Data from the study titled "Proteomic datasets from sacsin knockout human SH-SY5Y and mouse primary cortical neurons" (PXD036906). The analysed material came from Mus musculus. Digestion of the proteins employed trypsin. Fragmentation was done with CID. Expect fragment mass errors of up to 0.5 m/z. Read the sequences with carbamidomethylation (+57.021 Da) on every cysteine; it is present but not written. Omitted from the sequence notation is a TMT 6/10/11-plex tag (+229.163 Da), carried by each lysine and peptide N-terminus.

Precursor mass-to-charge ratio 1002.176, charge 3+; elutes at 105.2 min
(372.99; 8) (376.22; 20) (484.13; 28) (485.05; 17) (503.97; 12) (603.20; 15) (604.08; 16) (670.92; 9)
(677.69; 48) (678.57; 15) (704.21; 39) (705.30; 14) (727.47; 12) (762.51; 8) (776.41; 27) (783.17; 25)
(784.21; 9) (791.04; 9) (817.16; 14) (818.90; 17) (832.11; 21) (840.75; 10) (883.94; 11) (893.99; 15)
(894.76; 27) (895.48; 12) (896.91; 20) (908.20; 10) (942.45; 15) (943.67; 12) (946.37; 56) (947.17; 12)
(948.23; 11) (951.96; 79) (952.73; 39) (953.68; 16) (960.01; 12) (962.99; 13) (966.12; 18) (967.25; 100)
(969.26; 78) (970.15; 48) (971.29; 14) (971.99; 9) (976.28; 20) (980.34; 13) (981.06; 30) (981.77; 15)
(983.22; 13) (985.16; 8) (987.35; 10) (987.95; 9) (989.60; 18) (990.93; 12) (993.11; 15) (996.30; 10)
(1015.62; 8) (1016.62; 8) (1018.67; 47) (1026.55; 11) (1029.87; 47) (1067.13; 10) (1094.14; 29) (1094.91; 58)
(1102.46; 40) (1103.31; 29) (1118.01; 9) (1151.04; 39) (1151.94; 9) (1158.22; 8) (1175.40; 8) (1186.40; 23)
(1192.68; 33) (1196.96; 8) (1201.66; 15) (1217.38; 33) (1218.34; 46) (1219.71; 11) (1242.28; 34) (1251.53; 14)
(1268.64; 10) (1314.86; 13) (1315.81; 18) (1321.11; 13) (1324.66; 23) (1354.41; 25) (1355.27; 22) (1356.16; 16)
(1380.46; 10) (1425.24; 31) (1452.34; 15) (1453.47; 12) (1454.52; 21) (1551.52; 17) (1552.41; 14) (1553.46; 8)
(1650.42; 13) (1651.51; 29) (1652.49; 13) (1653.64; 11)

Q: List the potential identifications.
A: CTEYWPEEQVVHDGVEITVQK (prob. 0.99)

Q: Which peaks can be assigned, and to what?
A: 376.22 is y1; 603.20 is y3; 704.21 is y4; 946.37 is y6; 1102.46 is y8; 1217.38 is y9; 677.69 is y10^2; 727.47 is y11^2; 840.75 is y13^2; 1018.67 is y16^2; 783.17 is b4; 969.26 is b5; 1551.52 is b10; 776.41 is b10^2; 894.76 is b12^2; 951.96 is b13^2; 980.34 is b14^2; 1029.87 is b15^2; 1094.91 is b16^2; 1151.04 is b17^2; 1201.66 is b18^2; 1314.86 is b20^2; 1192.68 is y18^2 or b18-18^2; 996.30 is parent-18^3; 705.30 is y4 iso1; 784.21 is b4 iso1; 947.17 is y6 iso1; 970.15 is b5 iso1; 1103.31 is y8 iso1; 1552.41 is b10 iso1

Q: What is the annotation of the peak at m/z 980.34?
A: m/z: 980.34 | Ion: b14^2 | Description: the first 14 residues (CTEYWPEEQVVHDG), charge 2+

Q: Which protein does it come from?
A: Tyrosine-protein phosphatase non-receptor type 5 (Ptpn5, P54830), residues 384 to 404.

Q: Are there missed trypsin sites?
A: Missed cleavages: none.

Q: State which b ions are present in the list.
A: b4, b5, b10, b12, b13, b14, b15, b16, b17, b18 and b20.